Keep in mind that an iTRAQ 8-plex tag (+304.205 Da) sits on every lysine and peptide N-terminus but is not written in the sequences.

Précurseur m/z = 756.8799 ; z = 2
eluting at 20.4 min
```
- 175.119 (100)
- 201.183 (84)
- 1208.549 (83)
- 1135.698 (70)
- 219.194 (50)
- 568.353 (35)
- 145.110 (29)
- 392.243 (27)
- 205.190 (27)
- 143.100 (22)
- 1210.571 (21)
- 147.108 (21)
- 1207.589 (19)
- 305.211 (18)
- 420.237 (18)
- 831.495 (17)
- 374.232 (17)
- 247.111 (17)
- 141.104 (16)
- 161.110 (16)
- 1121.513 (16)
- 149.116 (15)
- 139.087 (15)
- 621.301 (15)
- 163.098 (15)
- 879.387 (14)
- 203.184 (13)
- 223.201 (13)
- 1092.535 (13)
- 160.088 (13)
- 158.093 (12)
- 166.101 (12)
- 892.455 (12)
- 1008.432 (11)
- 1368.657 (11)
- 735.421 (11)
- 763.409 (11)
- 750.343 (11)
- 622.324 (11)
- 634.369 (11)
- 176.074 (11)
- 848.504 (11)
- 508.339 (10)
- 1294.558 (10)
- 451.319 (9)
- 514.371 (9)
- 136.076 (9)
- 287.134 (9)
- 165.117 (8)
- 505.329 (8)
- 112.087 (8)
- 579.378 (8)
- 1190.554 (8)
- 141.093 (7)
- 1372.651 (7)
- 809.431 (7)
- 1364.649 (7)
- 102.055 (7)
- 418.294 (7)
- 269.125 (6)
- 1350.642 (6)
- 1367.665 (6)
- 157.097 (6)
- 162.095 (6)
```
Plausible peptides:
1. SLEEEMSVER | confident, 99%
Modified residues: only the fixed ones
Calculated mass: 1511.7444 Da
Precursor error: +0.5 ppm
Explained intensity: 26%
Neutral mass: 1511.745 Da
Residues whose order the peaks leave open: M6-E9
Matched peaks: 102.055 E immonium, 112.087 R-NH3 immonium, 158.093 y1-NH3, 175.119 y1, 287.134 y2-NH3, 305.211 tag ion, 392.243 b1, 505.329 b2, 621.301 y5, 634.369 b3, 735.421 a4, 750.343 y6, 763.409 b4, 879.387 y7, 892.455 b5, 1008.432 y8, 1121.513 y9

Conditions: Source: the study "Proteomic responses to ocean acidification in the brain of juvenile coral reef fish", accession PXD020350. Source organism: Acanthochromis polyacanthus. Conditions of this sample: material: whole brain; time: juvenile, 5 weeks old; extract: protein, tryptic peptides, SCX fractionated; mixed channels: control and elevated CO2 (short-term, long-term, inter-generational) for sensitive and tolerant parental phenotypes. Protein digestion was performed with trypsin. Spectra from Q Exactive HF.